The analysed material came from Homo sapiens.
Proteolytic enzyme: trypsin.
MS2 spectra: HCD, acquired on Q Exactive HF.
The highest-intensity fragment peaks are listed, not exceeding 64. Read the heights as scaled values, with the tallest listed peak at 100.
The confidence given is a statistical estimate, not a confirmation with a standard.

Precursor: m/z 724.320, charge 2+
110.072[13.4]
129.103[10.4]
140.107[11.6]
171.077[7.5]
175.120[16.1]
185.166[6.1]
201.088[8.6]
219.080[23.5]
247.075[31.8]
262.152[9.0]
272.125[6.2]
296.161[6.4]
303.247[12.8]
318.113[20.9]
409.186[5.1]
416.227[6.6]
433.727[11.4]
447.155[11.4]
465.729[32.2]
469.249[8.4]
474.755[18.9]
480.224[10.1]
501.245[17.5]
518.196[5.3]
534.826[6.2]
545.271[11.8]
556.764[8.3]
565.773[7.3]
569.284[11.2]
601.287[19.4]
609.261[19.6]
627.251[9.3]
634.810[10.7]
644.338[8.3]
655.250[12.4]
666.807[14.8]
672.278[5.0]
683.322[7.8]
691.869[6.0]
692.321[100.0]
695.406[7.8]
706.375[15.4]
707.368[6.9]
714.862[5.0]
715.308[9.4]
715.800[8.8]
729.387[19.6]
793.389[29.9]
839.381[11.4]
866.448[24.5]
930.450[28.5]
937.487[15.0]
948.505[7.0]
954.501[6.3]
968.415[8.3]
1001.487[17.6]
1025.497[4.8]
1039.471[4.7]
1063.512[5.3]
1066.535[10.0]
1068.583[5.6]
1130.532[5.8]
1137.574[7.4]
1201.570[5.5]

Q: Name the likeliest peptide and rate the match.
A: DMAEAHK(+56.03)EAM(+15.99)SR, high

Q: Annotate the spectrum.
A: 110.07 = immonium H, 175.12 = y(1)+, 201.09 = internal AE, 219.08 = a(2)+, 247.08 = b(2)+, 262.15 = y(2)+, 272.13 = internal AEA, 318.11 = b(3)+, 409.19 = y(3)+, 416.23 = y(4)-CH4SO+, 433.73 = y(7)-CH4SO++, 447.16 = b(4)+, 465.73 = y(7)++, 469.25 = y(8)-CH4SO++, 480.22 = y(4)+, 501.25 = y(8)++, 518.20 = b(5)+, 545.27 = y(5)-CH4SO+, 556.76 = y(9)-H2O++, 565.77 = y(9)++, 569.28 = y(10)-CH4SO++, 601.29 = y(10)++, 609.26 = y(5)+, 634.81 = y(11)-CH4SO++, 655.25 = b(6)+, 666.81 = y(11)++, 692.32 = precursor-CH4SO++, 715.31 = precursor-H2O++, 715.80 = precursor-NH3++, 729.39 = y(6)-CH4SO+, 793.39 = y(6)+, 839.38 = b(7)+, 866.45 = y(7)-CH4SO+, 930.45 = y(7)+, 937.49 = y(8)-CH4SO+, 968.42 = b(8)+, 1001.49 = y(8)+, 1066.54 = y(9)-CH4SO+, 1130.53 = y(9)+, 1137.57 = y(10)-CH4SO+, 1201.57 = y(10)+

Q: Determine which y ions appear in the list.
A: y1, y2, y3, y4, y5, y6, y7, y8, y9, y10 and y11.

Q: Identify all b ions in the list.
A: b2, b3, b4, b5, b6, b7 and b8.